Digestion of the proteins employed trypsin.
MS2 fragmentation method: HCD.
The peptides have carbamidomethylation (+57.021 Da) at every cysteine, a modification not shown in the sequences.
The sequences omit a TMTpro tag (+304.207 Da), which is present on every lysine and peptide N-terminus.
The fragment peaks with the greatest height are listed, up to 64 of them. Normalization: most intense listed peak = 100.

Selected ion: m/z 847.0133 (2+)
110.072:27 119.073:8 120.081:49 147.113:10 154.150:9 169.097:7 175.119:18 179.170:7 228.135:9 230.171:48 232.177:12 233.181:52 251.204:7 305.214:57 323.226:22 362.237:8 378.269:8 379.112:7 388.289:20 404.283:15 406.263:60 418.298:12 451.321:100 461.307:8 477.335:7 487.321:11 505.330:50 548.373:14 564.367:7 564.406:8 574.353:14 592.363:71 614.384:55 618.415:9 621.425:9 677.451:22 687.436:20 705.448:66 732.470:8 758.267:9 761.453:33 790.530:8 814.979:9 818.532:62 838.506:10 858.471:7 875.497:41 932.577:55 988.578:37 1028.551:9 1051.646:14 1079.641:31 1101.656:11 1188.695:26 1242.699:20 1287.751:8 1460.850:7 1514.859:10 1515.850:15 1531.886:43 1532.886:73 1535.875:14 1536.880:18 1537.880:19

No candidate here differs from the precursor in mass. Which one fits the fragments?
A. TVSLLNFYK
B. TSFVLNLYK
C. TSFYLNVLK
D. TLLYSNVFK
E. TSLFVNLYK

A, sequence TVSLLNFYK.

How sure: 99%
Assignments: 451.321 (y1); 614.384 (y2); 761.453 (y3); 875.497 (y4); 988.578 (y5); 1101.656 (y6); 1188.695 (y7); 406.263 (b1); 505.330 (b2); 592.363 (b3); 705.448 (b4); 818.532 (b5); 932.577 (b6); 1079.641 (b7); 1242.699 (b8); 858.471 (y4-NH3); 487.321 (b2-H2O); 574.353 (b3-H2O); 687.436 (b4-H2O); 378.269 (a1); 477.335 (a2); 564.367 (a3); 677.451 (a4); 1051.646 (a7); 838.506 (parent-NH3(2+)); 228.135 (int(LN)); 120.081 (F immonium); 305.214 (intact tag)